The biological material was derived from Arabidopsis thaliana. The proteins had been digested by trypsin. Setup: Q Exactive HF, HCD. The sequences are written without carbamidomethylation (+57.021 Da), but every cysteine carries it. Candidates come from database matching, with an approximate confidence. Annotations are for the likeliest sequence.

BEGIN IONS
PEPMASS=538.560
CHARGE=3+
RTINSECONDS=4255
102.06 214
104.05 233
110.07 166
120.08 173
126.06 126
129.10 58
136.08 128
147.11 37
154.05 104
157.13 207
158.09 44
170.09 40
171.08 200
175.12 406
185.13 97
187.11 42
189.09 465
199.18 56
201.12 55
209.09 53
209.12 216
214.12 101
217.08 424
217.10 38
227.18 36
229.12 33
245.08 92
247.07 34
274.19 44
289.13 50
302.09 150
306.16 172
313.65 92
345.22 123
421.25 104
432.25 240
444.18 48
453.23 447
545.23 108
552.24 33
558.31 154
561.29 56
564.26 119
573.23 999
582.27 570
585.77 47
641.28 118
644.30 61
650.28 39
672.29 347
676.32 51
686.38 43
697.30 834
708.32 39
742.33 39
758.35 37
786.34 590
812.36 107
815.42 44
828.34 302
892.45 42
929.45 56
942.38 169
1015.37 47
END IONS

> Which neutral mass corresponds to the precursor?
Using (m/z − 1.00728) × 3, the mass is 1612.658 Da.

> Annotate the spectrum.
* 573.23 = b5+
* 697.30 = y5+
* 786.34 = b7+
* 582.27 = y4+
* 453.23 = y3+
* 217.08 = int(DE-CO)
* 175.12 = y1+
* 672.29 = b6+
* 828.34 = y6+
* 104.05 = immonium M
* 102.06 = immonium E
* 120.08 = immonium F
* 306.16 = y2+
* 942.38 = y7+
* 564.26 = y4-H2O+
* 545.23 = a5+
* 214.12 = int(VN)
* 245.08 = int(DE)
* 644.30 = a6+
* 201.12 = int(EV-CO)
* 289.13 = y2-NH3+
* 444.18 = b4+
* 1015.37 = b9-NH3+
* 158.09 = y1-NH3+
* 247.07 = int(MD)
* 229.12 = int(EV)

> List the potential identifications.
DRDGEVNMDEFMR (confidence 99%)

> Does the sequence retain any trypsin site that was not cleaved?
Missed after R2; count 1.

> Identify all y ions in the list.
y1, y2, y3, y4, y5, y6 and y7.